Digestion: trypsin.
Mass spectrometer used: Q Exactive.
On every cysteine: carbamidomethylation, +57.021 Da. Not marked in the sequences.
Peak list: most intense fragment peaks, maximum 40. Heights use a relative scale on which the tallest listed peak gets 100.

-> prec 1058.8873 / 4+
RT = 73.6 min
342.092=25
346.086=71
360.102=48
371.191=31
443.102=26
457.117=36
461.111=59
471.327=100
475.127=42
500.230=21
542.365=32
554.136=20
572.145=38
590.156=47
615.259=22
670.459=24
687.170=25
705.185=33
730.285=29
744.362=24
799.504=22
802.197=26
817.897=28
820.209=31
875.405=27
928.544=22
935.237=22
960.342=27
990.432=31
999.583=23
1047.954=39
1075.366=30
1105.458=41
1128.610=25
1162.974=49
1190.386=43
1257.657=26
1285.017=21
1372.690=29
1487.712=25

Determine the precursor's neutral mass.
Evaluating 4 × (m/z − 1.00728) gives 4231.520 Da.

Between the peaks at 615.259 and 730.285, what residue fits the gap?
Taking the difference yields 115.026, in agreement with aspartate (D), residue mass 115.027.

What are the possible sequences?
  LAADEDDDDDDEDDDDEDDDDDDFDDEEAEEKAPVKK [99%]

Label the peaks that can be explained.
342.09: int DED-H2O
346.09: int DDD
360.10: int DED
371.19: b4
461.11: int DDDD
471.33: y4
475.13: int DEDD
500.23: b5
542.37: y5
615.26: b6
670.46: y6
730.29: b7
744.36: y13^2
799.50: y7
817.90: y14^2
875.41: y15^2
928.54: y8
960.34: b9
990.43: y17^2
999.58: y9
1047.95: y18^2
1075.37: b10
1105.46: y19^2
1128.61: y10
1162.97: y20^2
1190.39: b11
1257.66: y11
1285.02: y22^2
1372.69: y12
1487.71: y13

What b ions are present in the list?
b4, b5, b6, b7, b9, b10 and b11.